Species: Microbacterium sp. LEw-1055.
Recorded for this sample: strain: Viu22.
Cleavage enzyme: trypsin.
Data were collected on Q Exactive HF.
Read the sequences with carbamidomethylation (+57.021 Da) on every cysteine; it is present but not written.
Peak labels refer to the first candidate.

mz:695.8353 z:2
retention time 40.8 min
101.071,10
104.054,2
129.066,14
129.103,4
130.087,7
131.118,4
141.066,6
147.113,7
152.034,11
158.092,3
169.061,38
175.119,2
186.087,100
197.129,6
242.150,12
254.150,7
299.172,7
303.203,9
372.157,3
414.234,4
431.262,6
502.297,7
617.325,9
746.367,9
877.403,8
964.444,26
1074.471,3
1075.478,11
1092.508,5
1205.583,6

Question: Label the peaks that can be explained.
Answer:
y1 147.113
y3 303.203
y4 431.262
y5 502.297
y6 617.325
y7 746.367
y8 877.403
y9 964.444
y10 1092.508
y11 1205.583
b2 186.087
b3 299.172
y1-H2O 129.103
y1-NH3 130.087
y4-NH3 414.234
y10-NH3 1075.478
b2-NH3 169.061
a2 158.092
int. QI 242.150
immonium Q 101.071
immonium M 104.054

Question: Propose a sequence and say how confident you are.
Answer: GQIQSMEDAQGVK [firm, 99%]

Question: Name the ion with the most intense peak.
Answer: m/z: 186.087 | Ion: b2 | Description: the first 2 residues (GQ), charge 1+